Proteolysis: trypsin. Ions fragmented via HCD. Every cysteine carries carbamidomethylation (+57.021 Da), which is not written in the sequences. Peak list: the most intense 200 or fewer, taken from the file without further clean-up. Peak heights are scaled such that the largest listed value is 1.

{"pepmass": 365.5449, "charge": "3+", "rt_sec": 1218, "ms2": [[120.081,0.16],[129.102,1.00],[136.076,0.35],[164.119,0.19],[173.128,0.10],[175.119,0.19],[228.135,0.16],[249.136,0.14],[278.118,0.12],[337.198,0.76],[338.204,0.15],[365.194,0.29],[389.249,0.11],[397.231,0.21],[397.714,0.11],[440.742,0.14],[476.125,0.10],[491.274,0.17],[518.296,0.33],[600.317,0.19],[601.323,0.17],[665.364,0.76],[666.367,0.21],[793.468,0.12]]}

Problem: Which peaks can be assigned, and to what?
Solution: 120.081 F immonium, 175.119 y1+, 389.249 y3+, 397.231 y6++, 440.742 y7++, 491.274 y8++, 518.296 y4+, 665.364 y5+, 666.367 y5+ isotope, 793.468 y6+

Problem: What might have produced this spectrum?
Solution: {"ITSKFETLR": "very strong, 99%"}

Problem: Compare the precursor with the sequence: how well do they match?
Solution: theoretical_mz=365.5450; error=-0.3 ppm.

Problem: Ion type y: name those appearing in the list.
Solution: y1, y3, y4, y5, y6, y7 and y8.

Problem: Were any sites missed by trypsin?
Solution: 1; cleavage was missed after K4.